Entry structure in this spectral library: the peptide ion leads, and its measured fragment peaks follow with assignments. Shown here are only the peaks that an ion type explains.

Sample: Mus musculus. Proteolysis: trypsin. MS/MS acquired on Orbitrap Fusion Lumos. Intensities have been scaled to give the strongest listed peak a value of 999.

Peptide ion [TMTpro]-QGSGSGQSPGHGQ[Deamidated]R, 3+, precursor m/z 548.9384
picco 1212.5298: 36 "y13"
picco 1194.5172: 23 "y13-H2O"
picco 1068.4768: 38 "y11"
picco 993.4897: 45 "b8"
picco 924.4260: 101 "y9"
picco 907.4008: 37 "y9-NH3"
picco 906.4568: 64 "b7"
picco 867.4047: 57 "y8"
picco 850.3789: 31 "y8-NH3"
picco 778.3990: 182 "b6"
picco 760.3890: 29 "b6-H2O"
picco 739.3459: 364 "y7"
picco 721.3781: 163 "b5"
picco 721.3356: 28 "y7-H2O"
picco 693.3833: 37 "a5"
picco 652.3141: 999 "y6"
picco 635.2880: 40 "y6-NH3"
picco 634.3464: 249 "b4"
picco 634.3044: 35 "b11-NH3(2+)"
picco 616.3364: 28 "b4-H2O"
picco 577.3251: 186 "b3"
picco 559.3149: 27 "b3-H2O"
picco 555.2621: 252 "y5"
picco 498.2400: 94 "y4"
picco 490.2928: 158 "b2"
picco 478.2026: 32 "internal PGHGQ[Deamidated]"
picco 433.2717: 202 "b1"
picco 361.1819: 114 "y3"
picco 305.2137: 31 "whole tag"
picco 278.1343: 42 "y5(2+)"
picco 273.1185: 26 "internal SGQ"
picco 249.6237: 103 "y4(2+)"
picco 195.0869: 31 "internal GH"
picco 186.0865: 44 "internal GQ"
picco 175.1183: 103 "y1"
picco 145.0602: 47 "internal GS"
picco 110.0707: 100 "imm(H)"
Posterior probability: 0.98

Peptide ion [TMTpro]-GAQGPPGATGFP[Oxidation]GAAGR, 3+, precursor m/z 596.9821
picco 1074.5291: 499 "y12"
picco 1056.5175: 145 "y12-H2O"
picco 977.4767: 153 "y11"
picco 920.4562: 92 "y10"
picco 849.4187: 209 "y9"
picco 748.3713: 186 "y8"
picco 691.3508: 84 "y7"
picco 618.3513: 999 "b4"
picco 601.3245: 42 "b4-NH3"
picco 590.3566: 47 "a4"
picco 561.3302: 284 "b3"
picco 544.2823: 377 "y6"
picco 533.3354: 59 "a3"
picco 527.2557: 93 "y6-NH3"
picco 433.2717: 312 "b2"
picco 431.2348: 91 "y5"
picco 405.2773: 80 "a2"
picco 362.2347: 131 "b1"
picco 313.1496: 64 "internal P[Oxidation]GAA"
picco 305.2136: 162 "whole tag"
picco 272.6443: 66 "y6(2+)"
picco 242.1126: 85 "internal P[Oxidation]GA"
picco 175.1182: 186 "y1"
picco 171.0757: 47 "internal P[Oxidation]G"
picco 158.0918: 58 "y1-NH3"
picco 155.0808: 80 "internal GP"
picco 120.0802: 91 "imm(F)"
Posterior probability: 0.90